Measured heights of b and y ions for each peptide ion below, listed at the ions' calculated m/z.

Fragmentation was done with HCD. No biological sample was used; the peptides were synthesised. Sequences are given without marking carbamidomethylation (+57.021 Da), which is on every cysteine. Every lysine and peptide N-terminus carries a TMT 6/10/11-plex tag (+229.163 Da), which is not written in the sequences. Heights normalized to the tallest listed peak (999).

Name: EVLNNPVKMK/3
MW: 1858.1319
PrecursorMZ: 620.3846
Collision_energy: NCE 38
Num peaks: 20
359.2128 589 b1
376.2757 999 y1
432.7907 170 y3++
458.2812 470 b2
482.3249 50 y4++
507.3162 400 y2
530.8513 709 y5++
587.8727 180 y6++
644.8942 170 y7++
676.9188 250 b8++
685.4082 360 b4
701.4362 180 y8++
742.4390 100 b9++
750.9705 150 y9++
799.4511 420 b5
864.5741 210 y3
896.5039 30 b6
963.6425 40 y4
995.5723 50 b7
1060.6953 110 y5

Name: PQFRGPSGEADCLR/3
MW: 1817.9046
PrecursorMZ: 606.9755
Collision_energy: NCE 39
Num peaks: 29
175.1190 659 y1
288.2030 80 y2
379.7292 220 b4++
408.2399 50 b5++
448.2337 769 y3
455.2816 330 b2
456.7663 20 b6++
500.2823 40 b7++
502.7269 30 y9++
528.7930 60 b8++
531.2377 20 y10++
563.2606 70 y4
593.3143 350 b9++
602.3500 150 b3
609.2882 30 y11++
628.8329 120 b10++
634.2977 240 y5
682.8224 20 y12++
686.3464 999 b11++
746.8517 20 y13++
763.3403 70 y6
766.3617 190 b12++
820.3618 190 y7
822.9037 160 b13++
907.3938 150 y8
1004.4466 90 y9
1056.5787 20 b8
1061.4680 180 y10
1217.5691 30 y11

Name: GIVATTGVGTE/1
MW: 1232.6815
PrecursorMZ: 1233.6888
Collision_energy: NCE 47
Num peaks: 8
148.0604 20 y1
249.1081 10 y2
287.1917 999 b1
400.2757 799 b2
499.3441 430 b3
570.3813 200 b4
671.4290 50 b5
772.4766 10 b6

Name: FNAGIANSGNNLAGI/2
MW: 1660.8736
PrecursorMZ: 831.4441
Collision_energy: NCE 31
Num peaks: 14
132.1019 48 y1
189.1234 83 y2
260.1605 71 y3
377.2386 48 b1
491.2816 95 b2
562.3187 83 b3
619.3401 297 b4
732.4242 975 b5
803.4613 999 b6
917.5042 333 b7
1004.5363 202 b8
1061.5577 119 b9
1175.6007 119 b10
1289.6436 119 b11

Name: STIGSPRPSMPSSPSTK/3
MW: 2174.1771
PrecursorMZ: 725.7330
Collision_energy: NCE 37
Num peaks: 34
317.2022 320 b1
331.2077 160 y4++
376.2757 799 y1
418.2499 360 b2
464.7743 679 b7++
466.7661 200 y7++
477.3234 240 y2
531.3340 320 b3
556.8167 160 b9++
564.3555 200 y3
588.3555 360 b4
622.3370 240 b10++
624.3288 80 y10++
661.4082 999 y4
675.3875 759 b5
702.3793 120 y11++
714.3793 200 b12++
748.4402 360 y5
750.9057 200 y12++
757.8954 240 b13++
794.4218 120 y13++
822.9325 400 y14++
835.4723 240 y6
849.9377 120 b15++
879.4745 280 y15++
900.4616 160 b16++
928.5413 80 b7
929.9984 400 y16++
932.5250 999 y7
1063.5656 120 y8
1150.5975 40 y9
1243.6666 80 b10
1247.6503 400 y10
1514.7834 80 b13

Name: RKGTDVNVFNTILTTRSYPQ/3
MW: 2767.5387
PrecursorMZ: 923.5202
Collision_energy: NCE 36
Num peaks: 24
147.0764 180 y1
244.1292 609 y2
386.2713 70 b1
407.1925 50 y3
451.3028 50 b4++
508.8163 999 b5++
558.3505 50 b6++
615.3719 669 b7++
664.9062 180 b8++
738.4404 130 b9++
751.3734 70 y6
795.4619 270 b10++
845.9857 180 b11++
852.4210 190 y7
902.5277 130 b12++
959.0698 60 b13++
965.5051 290 y8
1016.6253 70 b5
1078.5891 160 y9
1179.6368 130 y10
1293.6797 150 y11
1440.7482 90 y12
1539.8165 40 y13
1752.9279 50 y15

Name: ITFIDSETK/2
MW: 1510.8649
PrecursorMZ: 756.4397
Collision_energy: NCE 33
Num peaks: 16
343.2543 999 b1
376.2757 300 y1
444.3019 440 b2
477.3234 430 y2
591.3704 370 b3
606.3660 90 y3
693.3980 839 y4
704.4544 240 b4
808.4250 340 y5
819.4814 559 b5
906.5134 50 b6
921.5090 170 y6
1035.5560 110 b7
1068.5775 150 y7
1136.6036 50 b8
1169.6251 400 y8

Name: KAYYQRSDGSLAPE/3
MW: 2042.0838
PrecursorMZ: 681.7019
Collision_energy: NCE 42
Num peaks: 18
148.0604 50 y1
245.1132 999 y2
294.2177 30 b1++
316.1503 30 y3
329.7362 30 b2++
411.2679 60 b3++
492.7996 40 b4++
556.8289 50 b5++
587.4281 50 b1
634.8794 20 b6++
658.4652 20 b2
735.9089 80 b8++
764.4196 30 b9++
807.9357 70 b10++
821.5286 20 b3
864.4777 20 b11++
984.5919 10 b4
1614.8640 10 b10

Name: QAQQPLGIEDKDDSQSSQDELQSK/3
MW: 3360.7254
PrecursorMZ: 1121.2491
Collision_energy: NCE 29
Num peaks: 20
358.2288 400 b1
376.2757 200 y1
429.2659 400 b2
463.3078 400 y2
557.3245 400 b3
591.3663 200 y3
685.3831 999 b4
704.4504 200 y4
833.4930 599 y5
891.4935 400 b12++
895.5199 200 b6
948.5200 200 y6
949.0070 999 b13++
1027.0261 799 y14++
1234.1136 200 y18++
1265.1271 400 b19++
1309.6949 400 b10
1339.1820 799 y20++
1465.7332 599 y11
1580.7601 200 y12

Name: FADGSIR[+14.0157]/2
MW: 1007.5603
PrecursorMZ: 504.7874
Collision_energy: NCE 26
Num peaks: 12
189.1346 470 y1
302.2187 30 y2
377.2386 110 b1
389.2507 20 y3
446.2722 999 y4
448.2757 40 b2
561.2991 40 y5
563.3027 909 b3
620.3242 30 b4
632.3362 140 y6
707.3562 220 b5
820.4402 310 b6

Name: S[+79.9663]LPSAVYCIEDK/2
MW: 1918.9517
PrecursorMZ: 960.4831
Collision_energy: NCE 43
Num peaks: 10
376.2757 999 y1
397.1686 400 b1
491.3027 240 y2
510.2526 20 b2
620.3453 180 y3
733.4293 120 y4
893.4600 80 y5
1056.5233 100 y6
1155.5917 30 y7
1410.7136 30 y10